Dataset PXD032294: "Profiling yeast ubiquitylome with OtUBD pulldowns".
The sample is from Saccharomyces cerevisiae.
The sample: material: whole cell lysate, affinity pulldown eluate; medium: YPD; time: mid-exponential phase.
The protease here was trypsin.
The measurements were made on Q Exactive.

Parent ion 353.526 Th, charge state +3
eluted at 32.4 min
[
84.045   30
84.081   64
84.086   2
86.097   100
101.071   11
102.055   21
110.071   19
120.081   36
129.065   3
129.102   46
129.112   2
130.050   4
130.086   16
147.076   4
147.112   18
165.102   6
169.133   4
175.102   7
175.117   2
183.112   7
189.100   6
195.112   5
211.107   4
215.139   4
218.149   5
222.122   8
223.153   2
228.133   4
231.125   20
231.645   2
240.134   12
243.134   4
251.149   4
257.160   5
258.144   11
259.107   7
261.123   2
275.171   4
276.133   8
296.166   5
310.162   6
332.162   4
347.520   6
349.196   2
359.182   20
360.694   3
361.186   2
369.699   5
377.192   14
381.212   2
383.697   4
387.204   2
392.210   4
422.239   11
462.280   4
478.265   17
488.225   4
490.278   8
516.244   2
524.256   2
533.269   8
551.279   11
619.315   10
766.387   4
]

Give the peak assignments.
86.097  immonium L/I
84.081  immonium K-NH3
129.102  y_1-H2O
120.081  immonium F
84.045  immonium E-H2O
102.055  a_1
110.071  immonium H
147.112  y_1
130.086  y_1-NH3
377.192  b_3-H2O
240.134  b_2-H2O
258.144  b_2
551.279  y_4
101.071  immonium Q
422.239  y_3
619.315  b_5-H2O
533.269  y_4-H2O
276.133  internal FQ
490.278  b_4-H2O
347.520  parent-H2O^3
189.100  b_3-H2O^2
310.162  b_5-H2O^2
257.160  y_2-H2O
251.149  internal HI
766.387  b_6-H2O
275.171  y_2
392.210  y_6-H2O^2
383.697  b_6-H2O^2
243.134  internal IE
215.139  internal IE-CO
223.153  internal HI-CO

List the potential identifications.
EKHIEFQK
Probability: 0.99
Also possible: none found

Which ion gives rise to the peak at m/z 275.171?
At m/z 275.171 the ion is y_2, which denotes the last 2 residues (QK), charge 1+.

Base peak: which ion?
What appears at m/z 86.097 is immonium L/I, namely the immonium ion of leucine or isoleucine.

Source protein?
Adenosylhomocysteinase (SAH1, P39954), residues 385 to 392.

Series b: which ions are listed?
b2.